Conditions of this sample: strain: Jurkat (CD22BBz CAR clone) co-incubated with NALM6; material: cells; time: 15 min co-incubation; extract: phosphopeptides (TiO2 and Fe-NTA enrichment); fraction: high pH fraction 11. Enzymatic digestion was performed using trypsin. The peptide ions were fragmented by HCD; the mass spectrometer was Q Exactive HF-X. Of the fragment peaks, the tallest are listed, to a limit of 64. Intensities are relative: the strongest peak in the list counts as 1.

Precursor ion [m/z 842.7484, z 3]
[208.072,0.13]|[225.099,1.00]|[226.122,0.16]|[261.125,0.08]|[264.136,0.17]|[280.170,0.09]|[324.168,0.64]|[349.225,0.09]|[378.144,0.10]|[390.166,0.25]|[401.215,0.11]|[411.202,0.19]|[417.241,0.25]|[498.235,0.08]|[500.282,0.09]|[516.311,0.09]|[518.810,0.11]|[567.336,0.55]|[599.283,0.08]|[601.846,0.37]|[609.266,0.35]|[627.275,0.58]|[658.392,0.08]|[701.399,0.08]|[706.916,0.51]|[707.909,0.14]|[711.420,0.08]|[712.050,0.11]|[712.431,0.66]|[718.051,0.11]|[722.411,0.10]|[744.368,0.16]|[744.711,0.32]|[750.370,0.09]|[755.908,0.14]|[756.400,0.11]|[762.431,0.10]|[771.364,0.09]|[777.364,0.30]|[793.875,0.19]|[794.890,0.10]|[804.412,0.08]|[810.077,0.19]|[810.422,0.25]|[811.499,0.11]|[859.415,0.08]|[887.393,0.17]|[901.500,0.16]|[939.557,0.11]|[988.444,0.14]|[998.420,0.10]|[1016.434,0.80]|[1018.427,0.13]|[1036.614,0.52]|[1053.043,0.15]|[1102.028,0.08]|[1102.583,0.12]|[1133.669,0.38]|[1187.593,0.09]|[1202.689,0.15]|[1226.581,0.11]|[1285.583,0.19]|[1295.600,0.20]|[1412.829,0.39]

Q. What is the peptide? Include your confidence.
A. SHVSSEPYEPIS(+79.97)PPQVPVVHEK(+4.03) (firm, 99%)

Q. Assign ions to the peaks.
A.
225.099 → b2
1016.434 → b9
712.431 → y6
324.168 → b3
627.275 → b6
567.336 → y10 2+
1036.614 → y9
706.916 → y13-H3PO4 2+
1412.829 → y13-H3PO4
1133.669 → y10
601.846 → y11-H3PO4 2+
609.266 → b6-H2O
390.166 → int(EPY)
417.241 → y3
1295.600 → b12-H3PO4
411.202 → b4
887.393 → b8
901.500 → y16-H3PO4 2+
1202.689 → y11-H3PO4
1053.043 → y19-H3PO4 2+
755.908 → y13 2+
988.444 → a9
1102.583 → y20-H3PO4 2+
811.499 → y7
939.557 → y8
1226.581 → b11
518.810 → y9 2+
998.420 → b9-H2O
378.144 → int(PIS(+79.97))
516.311 → y4
498.235 → b5
658.392 → y12-H3PO4 2+
1102.028 → y19 2+
599.283 → a6
261.125 → int(PY)

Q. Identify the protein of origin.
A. Nuclear receptor corepressor 1 (NCOR1, O75376), residues 2140 to 2161.

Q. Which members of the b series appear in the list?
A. b2, b3, b4, b5, b6, b8, b9 and b11.

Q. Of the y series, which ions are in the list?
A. y3, y4, y6, y7, y8, y9, y10, y13 and y19.

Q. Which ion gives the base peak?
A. The ion at m/z 225.099 is b2, corresponding to the first 2 residues (SH), charge 1+.